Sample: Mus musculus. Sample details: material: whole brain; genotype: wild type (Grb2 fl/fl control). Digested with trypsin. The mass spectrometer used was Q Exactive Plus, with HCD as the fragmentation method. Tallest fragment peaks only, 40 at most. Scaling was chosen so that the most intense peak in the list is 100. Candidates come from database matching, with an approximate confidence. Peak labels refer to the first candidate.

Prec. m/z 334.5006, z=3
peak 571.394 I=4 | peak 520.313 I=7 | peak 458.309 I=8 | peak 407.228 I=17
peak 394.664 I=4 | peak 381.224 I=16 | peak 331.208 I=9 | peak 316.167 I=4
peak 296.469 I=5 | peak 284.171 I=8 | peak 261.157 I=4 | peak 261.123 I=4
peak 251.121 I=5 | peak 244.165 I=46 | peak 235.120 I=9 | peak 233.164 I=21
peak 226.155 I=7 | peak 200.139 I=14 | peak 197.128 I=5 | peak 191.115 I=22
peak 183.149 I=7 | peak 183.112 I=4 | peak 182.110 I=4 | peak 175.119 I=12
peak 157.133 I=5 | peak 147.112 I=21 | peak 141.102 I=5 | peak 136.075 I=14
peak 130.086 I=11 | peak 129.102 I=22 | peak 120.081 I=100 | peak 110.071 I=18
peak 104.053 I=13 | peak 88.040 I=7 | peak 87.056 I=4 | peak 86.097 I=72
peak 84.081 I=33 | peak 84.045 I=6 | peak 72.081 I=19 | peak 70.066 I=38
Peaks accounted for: no ion series assigned
Best candidate: unknown
Measured neutral mass: 1000.480 Da